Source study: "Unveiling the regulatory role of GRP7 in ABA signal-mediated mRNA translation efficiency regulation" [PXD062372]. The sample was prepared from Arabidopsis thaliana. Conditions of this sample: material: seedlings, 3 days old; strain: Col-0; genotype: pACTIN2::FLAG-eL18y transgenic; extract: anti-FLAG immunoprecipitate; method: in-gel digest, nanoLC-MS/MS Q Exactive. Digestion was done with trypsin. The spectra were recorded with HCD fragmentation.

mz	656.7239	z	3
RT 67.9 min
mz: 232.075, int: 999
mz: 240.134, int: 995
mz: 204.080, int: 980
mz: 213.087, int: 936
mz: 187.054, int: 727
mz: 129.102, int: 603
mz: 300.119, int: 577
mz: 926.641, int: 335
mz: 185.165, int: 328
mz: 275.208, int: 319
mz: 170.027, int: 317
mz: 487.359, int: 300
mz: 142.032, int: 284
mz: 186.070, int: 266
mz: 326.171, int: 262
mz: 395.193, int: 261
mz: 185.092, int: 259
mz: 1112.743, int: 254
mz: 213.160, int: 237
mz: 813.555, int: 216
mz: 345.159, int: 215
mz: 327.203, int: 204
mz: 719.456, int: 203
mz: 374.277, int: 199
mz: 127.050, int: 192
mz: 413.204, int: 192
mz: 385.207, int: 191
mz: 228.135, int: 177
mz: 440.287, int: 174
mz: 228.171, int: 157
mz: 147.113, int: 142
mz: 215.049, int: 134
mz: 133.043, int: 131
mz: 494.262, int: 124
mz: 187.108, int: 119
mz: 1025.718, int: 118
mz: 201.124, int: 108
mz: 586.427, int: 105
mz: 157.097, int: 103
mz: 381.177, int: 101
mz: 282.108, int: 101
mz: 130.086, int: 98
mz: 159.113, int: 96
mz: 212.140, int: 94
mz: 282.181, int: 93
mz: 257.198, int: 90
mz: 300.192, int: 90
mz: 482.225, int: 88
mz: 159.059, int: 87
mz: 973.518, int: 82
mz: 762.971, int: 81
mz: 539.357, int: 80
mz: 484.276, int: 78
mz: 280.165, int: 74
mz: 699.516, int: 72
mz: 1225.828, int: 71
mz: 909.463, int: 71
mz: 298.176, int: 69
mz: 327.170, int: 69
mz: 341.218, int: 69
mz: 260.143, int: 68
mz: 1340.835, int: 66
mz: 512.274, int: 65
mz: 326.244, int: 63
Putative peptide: GC[Propionamide]IVSPDLSVLNLVIVKK
Match confidence: moderate, 75%
Competing matches: another sequence or form, very weak, 25%
Measured neutral mass: 1967.150 Da
Fragment matches: 129.102 y1-H2O+, 130.086 y1-NH3+, 147.113 y1+, 204.080 a2+, 232.075 b2+, 257.198 y2-H2O+, 275.208 y2+, 282.108 int(SPD-H2O), 282.181 int(IVS-H2O), 300.119 int(SPD), 300.192 int(IVS), 326.171 int(PDL), 326.244 int(LVI), 327.203 int(VLN), 341.218 int(LNL), 345.159 b3+, 374.277 y3+, 413.204 int(SPDL), 440.287 int(VLNL), 487.359 y4+, 512.274 int(PDLSV), 586.427 y5+, 699.516 y6+, 719.456 y13++, 762.971 y14++, 813.555 y7+, 926.641 y8+, 1025.718 y9+, 1112.743 y10+, 1225.828 y11+